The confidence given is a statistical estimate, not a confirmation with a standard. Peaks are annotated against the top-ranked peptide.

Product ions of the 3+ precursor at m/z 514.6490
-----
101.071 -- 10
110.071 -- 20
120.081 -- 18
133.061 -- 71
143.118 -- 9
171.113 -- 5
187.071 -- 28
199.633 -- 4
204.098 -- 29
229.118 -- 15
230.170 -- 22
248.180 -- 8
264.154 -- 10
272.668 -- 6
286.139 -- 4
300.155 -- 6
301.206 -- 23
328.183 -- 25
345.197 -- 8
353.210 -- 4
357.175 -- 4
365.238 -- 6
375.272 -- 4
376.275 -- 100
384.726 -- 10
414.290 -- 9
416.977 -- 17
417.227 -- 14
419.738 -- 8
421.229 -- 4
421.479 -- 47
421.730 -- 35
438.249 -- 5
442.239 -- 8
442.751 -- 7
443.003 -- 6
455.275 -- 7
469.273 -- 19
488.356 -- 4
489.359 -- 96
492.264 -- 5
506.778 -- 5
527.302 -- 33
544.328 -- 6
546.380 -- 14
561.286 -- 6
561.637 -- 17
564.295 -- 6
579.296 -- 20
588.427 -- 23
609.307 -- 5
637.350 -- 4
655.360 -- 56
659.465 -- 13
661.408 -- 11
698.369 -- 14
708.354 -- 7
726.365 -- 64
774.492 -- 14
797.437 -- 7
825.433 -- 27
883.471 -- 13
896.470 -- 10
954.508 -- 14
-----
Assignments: 376.275 is y(1) +K[+229.1629] | 489.359 is y(2) +L | 588.427 is y(3) +V | 659.465 is y(4) +A | 774.492 is y(5) +D | 301.206 is b(1) +[+229.1629]-A | 527.302 is b(3) +PE | 655.360 is b(4) +Q | 883.471 is b(6) +LD | 954.508 is b(7) +A | 637.350 is b(4)-H2O | 286.139 is int DAV | 300.155 is int LDA | 357.175 is int QLD | 101.071 is immonium Q | 230.170 is whole tag
Possible peptides:
- [+229.1629]-APEQLDAVLK[+229.1629], 0.99
Modifications: a TMT 6/10/11-plex tag on the N-terminus and a TMT 6/10/11-plex tag on K10; Chemical formula: C64[13C]8H122N14[15N]2O20; Calculated mass: 1540.9230 Da; Intensity explained: 38%; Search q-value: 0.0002; Protein match: 5-methyltetrahydropteroyltriglutamate--homocysteine methyltransferase (metE, A0ABX6NJU3); Species: Oceanidesulfovibrio marinus; Measured neutral mass: 1540.925 Da

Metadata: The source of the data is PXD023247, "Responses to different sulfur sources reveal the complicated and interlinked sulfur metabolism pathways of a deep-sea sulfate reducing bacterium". The material is from Oceanidesulfovibrio marinus. Sample conditions: run type: fraction series; strain: CS1; material: cells. Digested with trypsin. Fragmentation by HCD; spectra measured on Q Exactive Plus.